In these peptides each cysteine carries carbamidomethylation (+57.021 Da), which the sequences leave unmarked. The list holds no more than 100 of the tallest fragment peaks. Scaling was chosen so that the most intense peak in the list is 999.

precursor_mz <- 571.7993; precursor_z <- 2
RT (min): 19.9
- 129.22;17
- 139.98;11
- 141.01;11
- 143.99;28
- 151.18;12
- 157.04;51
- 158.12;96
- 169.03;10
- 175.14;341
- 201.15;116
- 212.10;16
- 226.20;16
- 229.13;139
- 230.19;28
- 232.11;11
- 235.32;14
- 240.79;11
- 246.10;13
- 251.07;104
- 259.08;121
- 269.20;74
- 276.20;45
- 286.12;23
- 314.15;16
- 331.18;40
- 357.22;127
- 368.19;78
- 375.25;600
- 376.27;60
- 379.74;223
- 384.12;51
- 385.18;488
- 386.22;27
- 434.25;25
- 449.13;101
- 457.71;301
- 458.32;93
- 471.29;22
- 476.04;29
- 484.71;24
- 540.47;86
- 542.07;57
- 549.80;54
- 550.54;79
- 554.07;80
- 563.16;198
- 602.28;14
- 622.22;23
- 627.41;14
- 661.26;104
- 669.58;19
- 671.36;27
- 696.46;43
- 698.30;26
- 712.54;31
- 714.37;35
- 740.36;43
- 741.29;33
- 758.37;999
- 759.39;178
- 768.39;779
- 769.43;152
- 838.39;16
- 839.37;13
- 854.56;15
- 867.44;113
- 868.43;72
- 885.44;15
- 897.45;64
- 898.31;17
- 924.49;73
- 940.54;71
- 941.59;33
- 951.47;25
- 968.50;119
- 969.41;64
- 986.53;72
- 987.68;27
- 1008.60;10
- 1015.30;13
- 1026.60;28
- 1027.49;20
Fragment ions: 175.14 y1+ +R | 276.20 y2+ +T | 375.25 y3+ +V | 661.26 y7+ | 331.18 y7++ | 758.37 y8+ +P | 379.74 y8++ | 457.71 y9++ +R | 229.13 b2+ +VE | 385.18 b3+ +R | 768.39 b8+ | 867.44 b9+ +V | 968.50 b10+ +T | 157.04 y1-H2O+ | 158.12 y1-NH3+ | 259.08 y2-NH3+ | 897.45 y9-NH3+ | 368.19 b3-NH3+ | 951.47 b10-NH3+ | 201.15 a2+ | 940.54 a10+ | 357.22 a3+ or y3-H2O+ | 376.27 y3+ isotope | 386.22 b3+ isotope | 759.39 y8+ isotope | 769.43 b8+ isotope | 868.43 b9+ isotope | 898.31 y9-NH3+ isotope | 969.41 b10+ isotope
Putative peptide: VERPGGGDVTR (0.99)
Molecular formula: C46H79N17O17
Monoisotopic mass: 1141.5840 Da
Precursor error: +0.1 ppm
Share of listed intensity explained: 74%
Backbone bonds with an ion: 6 of 10
Organism: Mycolicibacterium smegmatis
Observed mass: 1141.584 Da

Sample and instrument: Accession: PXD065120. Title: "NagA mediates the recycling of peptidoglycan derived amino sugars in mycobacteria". The sample was sourced from Mycolicibacterium smegmatis. Whole-cell proteomics of Mycobacterium smegmatis wild type and a nagA deletion mutant grown in 7H9 medium to mid-exponential phase. The study asks how loss of the GlcNAc-6-P deacetylase NagA changes cell wall related protein abundance. Experimental condition: material: whole cells; medium: Middlebrook 7H9; time: mid-exponential phase (OD600 0.8); genotype: nagA deletion mutant. The peptides result from digestion with trypsin. Data were collected on Orbitrap Fusion. Fragment masses are of low resolution, good to about 0.5 m/z.